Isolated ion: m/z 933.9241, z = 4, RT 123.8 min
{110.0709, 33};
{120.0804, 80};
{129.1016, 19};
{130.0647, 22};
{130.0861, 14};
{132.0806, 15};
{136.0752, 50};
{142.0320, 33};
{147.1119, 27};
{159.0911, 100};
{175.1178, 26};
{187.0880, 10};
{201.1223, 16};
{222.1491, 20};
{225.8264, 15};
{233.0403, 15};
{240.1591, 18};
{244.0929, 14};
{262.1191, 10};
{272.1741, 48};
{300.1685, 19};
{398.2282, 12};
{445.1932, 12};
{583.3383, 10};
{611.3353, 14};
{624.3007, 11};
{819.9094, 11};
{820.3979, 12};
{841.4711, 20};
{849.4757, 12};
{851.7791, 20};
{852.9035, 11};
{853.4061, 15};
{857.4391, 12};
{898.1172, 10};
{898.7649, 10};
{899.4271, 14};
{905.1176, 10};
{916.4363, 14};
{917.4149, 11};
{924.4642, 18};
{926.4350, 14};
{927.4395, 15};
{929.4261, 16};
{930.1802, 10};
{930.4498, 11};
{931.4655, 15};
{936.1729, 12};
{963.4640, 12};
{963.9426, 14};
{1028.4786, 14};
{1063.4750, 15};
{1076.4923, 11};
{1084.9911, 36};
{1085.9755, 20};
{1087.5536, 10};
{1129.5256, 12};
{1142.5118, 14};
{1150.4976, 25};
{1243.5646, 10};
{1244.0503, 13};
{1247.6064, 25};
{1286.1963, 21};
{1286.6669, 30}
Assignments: nothing assigned
Candidate peptides: no confident match
Measured neutral mass: 3731.667 Da

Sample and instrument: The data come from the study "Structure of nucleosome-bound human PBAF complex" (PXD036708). The sample material stems from Homo sapiens. Sample details: strain: Expi293F; material: purified recombinant PBAF complex bound to acetylated nucleosome; treatment: DSS cross-linking with ADP-BeF3. Digestion: trypsin. Fragmentation was carried out by HCD, with Q Exactive as the instrument.